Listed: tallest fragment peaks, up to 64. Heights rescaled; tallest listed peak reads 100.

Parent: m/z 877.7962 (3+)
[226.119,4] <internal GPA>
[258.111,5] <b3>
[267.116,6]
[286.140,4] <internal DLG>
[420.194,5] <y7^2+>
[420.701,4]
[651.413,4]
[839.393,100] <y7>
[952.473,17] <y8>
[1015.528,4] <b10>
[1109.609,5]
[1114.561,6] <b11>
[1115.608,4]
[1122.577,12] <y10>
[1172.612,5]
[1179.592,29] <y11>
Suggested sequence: AADLGPIDYVVGPAIGGLIPSYETSR
Estimated probability: 90%
Other possibilities: none
Theoretical neutral mass: 2630.3592 Da; Error: +2.9 ppm; Intensity explained: 87%; Source protein: Orotate phosphoribosyltransferase (pyrE, Q57E89); Protein positions: 58-83; Residues whose order the peaks leave open: A1-D3, L4-V10, G12-I15, G17-L18, P20-R26

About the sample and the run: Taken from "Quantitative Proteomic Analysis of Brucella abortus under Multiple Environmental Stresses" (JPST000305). Sample origin: Brucella abortus. Experimental condition: strain: 104-M; material: cells. The peptides result from digestion with trypsin. Measured on Q Exactive.